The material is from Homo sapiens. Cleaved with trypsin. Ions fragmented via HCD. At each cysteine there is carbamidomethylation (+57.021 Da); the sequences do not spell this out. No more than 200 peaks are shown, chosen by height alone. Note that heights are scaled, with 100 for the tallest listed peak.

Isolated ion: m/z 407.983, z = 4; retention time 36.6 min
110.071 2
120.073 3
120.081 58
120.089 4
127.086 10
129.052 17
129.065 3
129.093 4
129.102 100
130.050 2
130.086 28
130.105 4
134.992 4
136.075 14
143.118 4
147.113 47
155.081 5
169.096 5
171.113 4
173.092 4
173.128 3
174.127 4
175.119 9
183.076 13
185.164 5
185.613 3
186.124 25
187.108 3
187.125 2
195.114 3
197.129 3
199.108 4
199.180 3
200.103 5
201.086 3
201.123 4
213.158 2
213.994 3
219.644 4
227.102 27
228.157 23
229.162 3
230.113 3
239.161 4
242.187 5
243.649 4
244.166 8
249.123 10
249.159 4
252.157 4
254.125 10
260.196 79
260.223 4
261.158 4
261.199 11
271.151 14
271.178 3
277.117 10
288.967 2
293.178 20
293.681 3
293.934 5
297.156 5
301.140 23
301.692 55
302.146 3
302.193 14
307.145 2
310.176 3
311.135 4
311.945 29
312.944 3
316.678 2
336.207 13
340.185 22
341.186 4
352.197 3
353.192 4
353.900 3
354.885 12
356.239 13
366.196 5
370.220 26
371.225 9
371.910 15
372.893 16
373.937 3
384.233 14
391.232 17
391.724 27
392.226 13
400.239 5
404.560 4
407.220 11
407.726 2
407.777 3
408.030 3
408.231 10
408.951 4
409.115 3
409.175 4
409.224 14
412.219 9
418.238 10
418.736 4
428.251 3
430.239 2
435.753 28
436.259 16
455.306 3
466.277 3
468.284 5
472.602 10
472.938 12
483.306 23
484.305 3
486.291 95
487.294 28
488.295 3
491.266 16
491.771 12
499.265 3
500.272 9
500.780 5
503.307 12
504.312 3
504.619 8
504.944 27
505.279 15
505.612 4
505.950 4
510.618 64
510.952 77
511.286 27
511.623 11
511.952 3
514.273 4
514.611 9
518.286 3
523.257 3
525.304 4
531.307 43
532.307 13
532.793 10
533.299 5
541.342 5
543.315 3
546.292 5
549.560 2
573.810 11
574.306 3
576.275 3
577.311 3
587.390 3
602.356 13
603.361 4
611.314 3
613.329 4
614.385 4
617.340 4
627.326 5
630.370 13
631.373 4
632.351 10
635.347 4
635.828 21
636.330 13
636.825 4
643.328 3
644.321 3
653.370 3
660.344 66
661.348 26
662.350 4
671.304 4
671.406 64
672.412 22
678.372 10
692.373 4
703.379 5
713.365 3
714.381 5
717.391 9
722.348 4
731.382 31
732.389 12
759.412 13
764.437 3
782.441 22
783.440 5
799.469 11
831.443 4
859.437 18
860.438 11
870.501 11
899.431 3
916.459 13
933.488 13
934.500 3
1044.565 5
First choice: VNRLFEAQGKPELK
Est. probability: 0.99
Also possible: none close
Mods: none; Molecular formula: C73H121N21O21; Cleavages seen: 12 of 13; From protein: p53 and DNA damage-regulated protein 1 (PDRG1, Q9NUG6); Organism: Homo sapiens; Neutral mass: 1627.903 Da; Order taken from the database: P11-E12
Explained peaks:
| m/z | ion |
|---|---|
| 120.081 | imm. F |
| 129.102 | y1-H2O |
| 130.086 | y1-NH3 |
| 130.105 | y1-H2O 13C |
| 147.113 | y1 |
| 173.092 | internal-EA-CO |
| 183.076 | internal-EA-H2O |
| 185.613 | b3^2 |
| 186.124 | a2 |
| 187.125 | a2 13C |
| 199.108 | internal-PE-CO |
| 200.103 | internal-AQ |
| 201.086 | internal-EA |
| 227.102 | internal-PE |
| 242.187 | y2-H2O |
| 243.649 | y4^2 |
| 249.123 | internal-FE-CO |
| 260.196 | y2 |
| 261.158 | internal-LF |
| 261.199 | y2 13C |
| 271.151 | internal-NR |
| 277.117 | internal-FE |
| 336.207 | y6^2 |
| 340.185 | internal-PEL |
| 341.186 | internal-PEL 13C |
| 353.192 | b3-NH3 |
| 370.220 | b3 |
| 371.225 | y3-H2O |
| 384.233 | internal-NRL |
| 391.232 | y7-H2O^2 |
| 391.724 | y7-NH3^2 |
| 392.226 | y7-NH3^2 13C |
| 400.239 | y7^2 |
| 412.219 | internal-GKPE |
| 435.753 | y8^2 |
| 436.259 | y8^2 13C |
| 455.306 | a4 |
| 466.277 | b4-NH3 |
| 468.284 | y4-H2O |
| 472.602 | y12^3 |
| 472.938 | y12^3 13C |
| 483.306 | b4 |
| 484.305 | b4 13C |
| 486.291 | y4 |
| 487.294 | y4 13C |
| 488.295 | y4 13C2 |
| 491.266 | y9-H2O^2 |
| 491.771 | y9-H2O^2 13C |
| 499.265 | b9-H2O^2 |
| 500.272 | y9^2 |
| 510.618 | y13^3 |
| 510.952 | y13^3 13C |
| 511.286 | y13^3 13C2 |
| 511.623 | y13^3 13C3 |
| 573.810 | y10^2 |
| 614.385 | y5 |
| 630.370 | b5 |
| 631.373 | b5 13C |
| 671.406 | y6 |
| 672.412 | y6 13C |
| 759.412 | b6 |
| 782.441 | y7-NH3 |
| 783.440 | y7-NH3 13C |
| 799.469 | y7 |
| 870.501 | y8 |